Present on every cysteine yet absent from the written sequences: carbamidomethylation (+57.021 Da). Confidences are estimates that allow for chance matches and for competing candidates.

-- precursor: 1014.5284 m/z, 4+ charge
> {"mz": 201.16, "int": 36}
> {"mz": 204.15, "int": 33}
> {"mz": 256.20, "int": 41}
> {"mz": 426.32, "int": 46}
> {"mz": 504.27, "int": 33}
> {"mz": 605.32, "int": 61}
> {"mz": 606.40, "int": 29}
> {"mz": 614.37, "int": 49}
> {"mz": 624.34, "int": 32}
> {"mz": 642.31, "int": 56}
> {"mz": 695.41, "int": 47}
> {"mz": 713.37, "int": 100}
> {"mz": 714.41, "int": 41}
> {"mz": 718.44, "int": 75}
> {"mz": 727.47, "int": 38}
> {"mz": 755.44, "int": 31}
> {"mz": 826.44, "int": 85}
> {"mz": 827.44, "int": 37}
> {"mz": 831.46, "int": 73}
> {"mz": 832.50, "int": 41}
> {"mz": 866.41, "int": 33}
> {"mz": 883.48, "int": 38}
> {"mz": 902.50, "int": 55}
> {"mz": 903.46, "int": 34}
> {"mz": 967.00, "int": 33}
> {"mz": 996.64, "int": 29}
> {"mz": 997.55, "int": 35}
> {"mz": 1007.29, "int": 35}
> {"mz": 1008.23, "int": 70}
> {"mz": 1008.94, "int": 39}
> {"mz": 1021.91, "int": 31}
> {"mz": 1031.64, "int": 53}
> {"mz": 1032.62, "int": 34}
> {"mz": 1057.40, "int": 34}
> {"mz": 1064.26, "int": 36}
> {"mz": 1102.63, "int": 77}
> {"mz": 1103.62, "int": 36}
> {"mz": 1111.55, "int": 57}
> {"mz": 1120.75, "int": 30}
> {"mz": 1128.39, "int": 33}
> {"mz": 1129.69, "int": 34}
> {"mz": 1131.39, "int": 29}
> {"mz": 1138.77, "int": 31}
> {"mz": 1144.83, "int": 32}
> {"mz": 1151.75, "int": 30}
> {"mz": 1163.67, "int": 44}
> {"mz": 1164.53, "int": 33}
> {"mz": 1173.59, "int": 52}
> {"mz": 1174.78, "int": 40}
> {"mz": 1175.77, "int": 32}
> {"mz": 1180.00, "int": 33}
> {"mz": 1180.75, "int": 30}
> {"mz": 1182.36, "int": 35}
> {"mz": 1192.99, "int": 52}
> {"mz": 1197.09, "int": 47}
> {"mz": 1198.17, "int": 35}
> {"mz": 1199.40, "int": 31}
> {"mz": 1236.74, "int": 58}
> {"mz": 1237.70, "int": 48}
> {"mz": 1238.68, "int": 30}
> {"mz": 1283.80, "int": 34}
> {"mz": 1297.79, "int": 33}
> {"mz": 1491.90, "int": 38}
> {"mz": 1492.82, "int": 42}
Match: ALAAVLLQ(deam)ALDRPASPPAPSGSQQGPEEEAAEALLTETVR [possible]; alternatively ALAAVLLQALDR(cit)PASPPAPSGSQQGPEEEAAEALLTETVR [unlikely]; alternatively ALAAVLLQALDRPASPPAPSGSQ(deam)QGPEEEAAEALLTETVR [unlikely]; alternatively ALAAVLLQALDRPASPPAPSGSQQ(deam)GPEEEAAEALLTETVR [unlikely]
Localization is not certain.
Peak assignments (top candidate):
- 1102.63: y10
- 718.44: y6
- 831.46: y7
- 605.32: y5
- 1236.74: b12
- 902.50: y8
- 1031.64: y9
- 1173.59: y11
- 1237.70: b12 13C
- 426.32: b5
- 1492.82: b15 13C
- 832.50: y7 13C
- 256.20: b3
- 1174.78: y11 13C
- 1491.90: b15
- 1103.62: y10 13C
- 1032.62: y9 13C
- 903.46: y8 13C
- 504.27: y4
- 606.40: y5 13C

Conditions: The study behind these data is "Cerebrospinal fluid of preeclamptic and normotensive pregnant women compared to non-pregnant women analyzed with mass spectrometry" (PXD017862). Sample from Homo sapiens. Sample details: material: cerebrospinal fluid. Cleavage enzyme: trypsin. The spectra come from Orbitrap Fusion Lumos, and fragmentation was by HCD. Fragment masses are of low resolution, good to about 0.5 m/z.